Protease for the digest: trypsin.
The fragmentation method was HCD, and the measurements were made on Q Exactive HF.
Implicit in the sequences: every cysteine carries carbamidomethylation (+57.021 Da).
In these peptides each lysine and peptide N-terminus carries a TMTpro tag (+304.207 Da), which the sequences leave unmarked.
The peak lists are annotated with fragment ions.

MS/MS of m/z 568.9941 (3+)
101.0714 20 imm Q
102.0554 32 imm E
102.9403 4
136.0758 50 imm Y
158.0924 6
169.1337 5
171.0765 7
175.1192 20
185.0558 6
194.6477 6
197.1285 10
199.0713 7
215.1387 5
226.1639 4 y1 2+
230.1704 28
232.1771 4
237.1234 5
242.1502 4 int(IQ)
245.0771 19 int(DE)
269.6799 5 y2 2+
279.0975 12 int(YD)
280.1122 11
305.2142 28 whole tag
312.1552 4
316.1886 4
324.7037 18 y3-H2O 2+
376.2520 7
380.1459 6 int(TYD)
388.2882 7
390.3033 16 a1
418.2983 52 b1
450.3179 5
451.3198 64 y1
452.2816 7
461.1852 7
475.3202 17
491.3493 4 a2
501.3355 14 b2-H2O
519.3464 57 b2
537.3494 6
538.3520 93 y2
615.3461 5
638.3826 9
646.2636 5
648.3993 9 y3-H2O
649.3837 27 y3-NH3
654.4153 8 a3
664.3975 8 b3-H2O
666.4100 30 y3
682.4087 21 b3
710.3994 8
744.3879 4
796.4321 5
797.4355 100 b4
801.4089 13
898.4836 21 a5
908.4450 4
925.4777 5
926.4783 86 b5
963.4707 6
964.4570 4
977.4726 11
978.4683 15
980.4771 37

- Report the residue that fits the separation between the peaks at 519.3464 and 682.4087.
  A gap of 163.0623 fits tyrosine (Y), residue mass 163.0633.

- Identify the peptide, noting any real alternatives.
  LTYDEIQSK
Match confidence: 0.99